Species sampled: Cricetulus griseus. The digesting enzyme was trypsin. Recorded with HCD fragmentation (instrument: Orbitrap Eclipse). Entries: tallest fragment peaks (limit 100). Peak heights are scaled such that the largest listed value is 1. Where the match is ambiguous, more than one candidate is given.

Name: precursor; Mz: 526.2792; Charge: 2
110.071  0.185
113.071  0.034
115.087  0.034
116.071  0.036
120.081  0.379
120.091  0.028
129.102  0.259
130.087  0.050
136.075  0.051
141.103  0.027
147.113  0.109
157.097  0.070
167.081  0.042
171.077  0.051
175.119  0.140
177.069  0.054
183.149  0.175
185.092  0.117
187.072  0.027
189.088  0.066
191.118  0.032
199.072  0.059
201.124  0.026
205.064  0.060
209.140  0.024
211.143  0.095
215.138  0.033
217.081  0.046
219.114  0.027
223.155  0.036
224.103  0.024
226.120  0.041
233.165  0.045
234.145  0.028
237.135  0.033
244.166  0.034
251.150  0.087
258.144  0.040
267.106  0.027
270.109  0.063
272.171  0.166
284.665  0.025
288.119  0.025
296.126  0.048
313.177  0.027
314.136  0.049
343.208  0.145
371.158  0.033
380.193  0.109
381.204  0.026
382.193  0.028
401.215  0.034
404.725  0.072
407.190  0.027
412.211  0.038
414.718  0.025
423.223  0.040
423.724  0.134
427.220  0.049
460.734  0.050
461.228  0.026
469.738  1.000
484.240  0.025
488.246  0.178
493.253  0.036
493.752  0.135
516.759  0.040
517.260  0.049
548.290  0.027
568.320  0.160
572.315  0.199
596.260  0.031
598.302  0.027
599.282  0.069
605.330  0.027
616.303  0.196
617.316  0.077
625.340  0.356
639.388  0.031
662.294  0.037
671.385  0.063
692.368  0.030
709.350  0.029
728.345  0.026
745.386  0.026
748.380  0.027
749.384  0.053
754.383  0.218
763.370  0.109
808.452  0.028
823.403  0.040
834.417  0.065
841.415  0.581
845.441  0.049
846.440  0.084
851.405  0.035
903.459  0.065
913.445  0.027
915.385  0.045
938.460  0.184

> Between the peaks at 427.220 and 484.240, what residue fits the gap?
The residue matching the gap of 57.020 is glycine (G), residue mass 57.021.

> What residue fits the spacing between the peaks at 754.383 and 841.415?
The gap equals 87.032 and corresponds to serine (S), which has a residue mass of 87.032.

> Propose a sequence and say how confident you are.
#1 LPSEGPQPAR - firm, 99%

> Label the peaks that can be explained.
- y1, 175.119
- a2, 183.149
- b2, 211.143
- y5^2, 284.665
- internal PSE-H2O, 296.126
- y6^2, 313.177
- internal PSE, 314.136
- y3, 343.208
- internal PSEG, 371.158
- internal GPQP, 380.193
- y8-H2O^2, 412.211
- b4, 427.220
- y9-H2O^2, 460.734
- y9-NH3^2, 461.228
- y9^2, 469.738
- b5, 484.240
- y5, 568.320
- y6, 625.340
- b7, 709.350
- y7, 754.383
- y8-H2O, 823.403
- y8, 841.415
- y9, 938.460

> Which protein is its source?
Flavin reductase (NADPH) (Blvrb, A0A9J7JXS9), residues 40 to 49.

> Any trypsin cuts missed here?
The peptide contains none.